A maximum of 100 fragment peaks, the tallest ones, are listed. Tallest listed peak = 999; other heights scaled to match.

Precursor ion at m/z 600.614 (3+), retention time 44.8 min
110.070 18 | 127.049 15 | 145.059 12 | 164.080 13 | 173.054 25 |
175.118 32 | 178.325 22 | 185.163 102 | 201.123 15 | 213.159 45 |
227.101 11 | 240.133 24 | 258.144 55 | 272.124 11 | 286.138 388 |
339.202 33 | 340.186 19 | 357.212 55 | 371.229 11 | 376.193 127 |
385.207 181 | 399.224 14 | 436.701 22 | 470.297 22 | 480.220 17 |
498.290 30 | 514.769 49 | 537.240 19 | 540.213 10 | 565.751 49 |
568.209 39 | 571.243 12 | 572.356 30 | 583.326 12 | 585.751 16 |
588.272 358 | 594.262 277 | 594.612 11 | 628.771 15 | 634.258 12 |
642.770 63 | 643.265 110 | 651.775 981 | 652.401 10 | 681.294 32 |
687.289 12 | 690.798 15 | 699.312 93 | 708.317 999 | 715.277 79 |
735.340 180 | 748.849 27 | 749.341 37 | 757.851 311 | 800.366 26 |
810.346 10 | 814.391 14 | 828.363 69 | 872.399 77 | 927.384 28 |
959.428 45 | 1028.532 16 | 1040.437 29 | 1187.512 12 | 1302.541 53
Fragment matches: y1 +R = 175.118, y3 +SN = 376.193, y5 +PD = 588.272, y6 +F = 735.340, y7 +H = 872.399, y7 2+ = 436.701, y8 +S = 959.428, y8 2+ = 480.220, y9 2+ +N = 537.240, y10 2+ +G = 565.751, y11 +G = 1187.512, y11 2+ = 594.262, y12 +D = 1302.541, y12 2+ = 651.775, y13 2+ +I = 708.317, y14 2+ +V = 757.851, y15 2+ +I = 814.391, b2 +GD = 173.054, b3 +I = 286.138, b4 +V = 385.207, b5 +I = 498.290, y5-NH3 = 571.243, y11-NH3 2+ = 585.751, y12-H2O 2+ = 642.770, y12-NH3 2+ = 643.265, y13-H2O 2+ = 699.312, y14-H2O 2+ = 748.849, y14-NH3 2+ = 749.341, a2 = 145.059, a3 = 258.144, a4 = 357.212, a5 = 470.297, parent-H2O 3+ = 594.612, IV-CO internal = 185.163, IV internal = 213.159, imm(H) = 110.070
First choice: GDIVIDGGNSHFPDSNR [99%]
Modified residues: none; Calculated monoisotopic mass: 1798.8234 Da; Matched intensity: 88%; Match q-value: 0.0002; Order not shown by the fragments: G1-D2, P13-D14, S15-N16

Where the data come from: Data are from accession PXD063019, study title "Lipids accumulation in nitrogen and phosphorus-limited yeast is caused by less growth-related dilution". Species listed for the study: Yarrowia lipolytica and Rhodotorula toruloides. Experimental condition: strain: IFO0880; material: cells; method: label-free data-dependent acquisition, Orbitrap Fusion Lumos. Cleaved with trypsin. Fragmented using HCD.